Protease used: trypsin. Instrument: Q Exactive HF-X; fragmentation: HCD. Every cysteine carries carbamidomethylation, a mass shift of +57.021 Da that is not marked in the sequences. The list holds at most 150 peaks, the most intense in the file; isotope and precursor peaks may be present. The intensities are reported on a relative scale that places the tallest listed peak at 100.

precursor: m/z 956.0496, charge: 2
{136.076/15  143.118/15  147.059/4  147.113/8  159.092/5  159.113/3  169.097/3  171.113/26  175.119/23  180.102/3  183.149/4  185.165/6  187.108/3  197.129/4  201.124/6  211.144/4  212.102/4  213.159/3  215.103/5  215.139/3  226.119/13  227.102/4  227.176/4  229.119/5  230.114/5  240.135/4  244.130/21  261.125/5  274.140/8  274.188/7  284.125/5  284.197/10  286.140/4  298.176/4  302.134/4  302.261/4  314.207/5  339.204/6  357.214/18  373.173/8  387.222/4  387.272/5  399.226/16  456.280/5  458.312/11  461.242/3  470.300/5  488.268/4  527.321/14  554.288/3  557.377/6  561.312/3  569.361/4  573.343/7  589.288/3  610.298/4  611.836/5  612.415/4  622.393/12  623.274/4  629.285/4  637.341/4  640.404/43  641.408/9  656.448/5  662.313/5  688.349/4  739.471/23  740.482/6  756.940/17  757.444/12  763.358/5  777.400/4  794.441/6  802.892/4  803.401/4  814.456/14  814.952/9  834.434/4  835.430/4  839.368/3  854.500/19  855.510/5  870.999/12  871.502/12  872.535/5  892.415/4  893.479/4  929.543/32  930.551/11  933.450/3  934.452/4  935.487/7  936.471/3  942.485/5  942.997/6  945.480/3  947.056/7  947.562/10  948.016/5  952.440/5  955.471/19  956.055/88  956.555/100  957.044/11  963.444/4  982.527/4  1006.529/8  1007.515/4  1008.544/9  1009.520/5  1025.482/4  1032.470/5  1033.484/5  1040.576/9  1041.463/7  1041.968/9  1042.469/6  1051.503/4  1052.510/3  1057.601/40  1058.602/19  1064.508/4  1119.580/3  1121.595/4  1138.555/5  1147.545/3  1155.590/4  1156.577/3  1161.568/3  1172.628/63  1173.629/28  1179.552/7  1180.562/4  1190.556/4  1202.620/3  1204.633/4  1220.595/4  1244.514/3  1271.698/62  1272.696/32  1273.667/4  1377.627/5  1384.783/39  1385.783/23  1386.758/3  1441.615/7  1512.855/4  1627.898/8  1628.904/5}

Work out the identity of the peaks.
956.555 precursor++ isotope
956.055 precursor++
1172.628 y11
1271.698 y12
640.404 b6
1057.601 y10
1384.783 y13
929.543 y9
1272.696 y12 isotope
1173.629 y11 isotope
171.113 b2
1385.783 y13 isotope
175.119 y1
739.471 b7
244.130 int DK
854.500 b8
1058.602 y10 isotope
357.214 int IDK
756.940 y14++
399.226 b4
143.118 a2
814.456 y15++
527.321 b5
757.444 y14++ isotope
622.393 b6-H2O
870.999 y16++
871.502 y16++ isotope
458.312 y4
930.551 y9 isotope
284.197 b3
641.408 b6 isotope
1040.576 y10-NH3
814.952 y15++ isotope
1627.898 y15
274.188 y2
557.377 y5
201.124 int ID-CO
185.165 int VI-CO
656.448 y6
855.510 b8 isotope
1628.904 y15 isotope
470.300 int IDKL
215.103 int VD
456.280 int VIDK
387.272 y3
229.119 int ID
213.159 int VI
187.108 int VD-CO

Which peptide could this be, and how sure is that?
AVIDKLVDQGSEVVALVR (prob. 99%)
Another precursor seems to contribute: DSVAVDFDTADSTM(ox)GPLR [z=2] - b3 302.134, b4 373.173, y8 892.415, y10 1064.508